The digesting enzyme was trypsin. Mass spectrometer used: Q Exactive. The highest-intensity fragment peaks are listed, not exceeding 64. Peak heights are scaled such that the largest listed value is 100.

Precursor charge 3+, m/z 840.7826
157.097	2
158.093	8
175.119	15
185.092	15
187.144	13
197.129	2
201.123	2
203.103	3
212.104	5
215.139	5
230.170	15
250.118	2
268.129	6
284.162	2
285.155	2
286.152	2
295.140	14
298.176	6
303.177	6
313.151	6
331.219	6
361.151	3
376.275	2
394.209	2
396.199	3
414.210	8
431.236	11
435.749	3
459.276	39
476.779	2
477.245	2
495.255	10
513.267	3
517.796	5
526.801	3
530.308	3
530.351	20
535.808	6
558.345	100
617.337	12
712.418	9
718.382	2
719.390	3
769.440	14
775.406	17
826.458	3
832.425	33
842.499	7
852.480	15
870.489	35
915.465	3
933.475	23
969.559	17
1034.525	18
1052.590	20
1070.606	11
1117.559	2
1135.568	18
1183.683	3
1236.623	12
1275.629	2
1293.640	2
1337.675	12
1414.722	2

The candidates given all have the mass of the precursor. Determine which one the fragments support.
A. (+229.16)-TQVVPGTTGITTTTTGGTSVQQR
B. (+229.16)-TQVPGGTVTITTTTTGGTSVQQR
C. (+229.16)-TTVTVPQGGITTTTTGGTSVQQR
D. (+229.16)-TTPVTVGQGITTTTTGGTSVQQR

Candidate B, (+229.16)-TQVPGGTVTITTTTTGGTSVQQR.

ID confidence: almost certain
Identified fragments: 158.093 (y1-NH3), 175.119 (y1), 185.092 (internal-TT-H2O), 187.144 (internal-TI-CO), 197.129 (internal-VP), 201.123 (internal-TV), 203.103 (internal-TT), 212.104 (internal-PGG), 215.139 (internal-TI), 230.170 (tag ion), 286.152 (y2-NH3), 303.177 (y2), 313.151 (internal-PGGT), 331.219 (b1), 414.210 (y3-NH3), 431.236 (y3), 459.276 (b2), 513.267 (internal-PGGTVT), 530.308 (y4), 530.351 (a3), 558.345 (b3), 617.337 (y5), 712.418 (b5), 718.382 (y6), 769.440 (b6), 775.406 (y7), 832.425 (y8), 842.499 (a7), 852.480 (b7-H2O), 870.489 (b7), 915.465 (y9-H2O), 933.475 (y9), 969.559 (b8), 1034.525 (y10), 1052.590 (b9-H2O), 1070.606 (b9), 1117.559 (y11-H2O), 1135.568 (y11), 1183.683 (b10), 1236.623 (y12), 1337.675 (y13)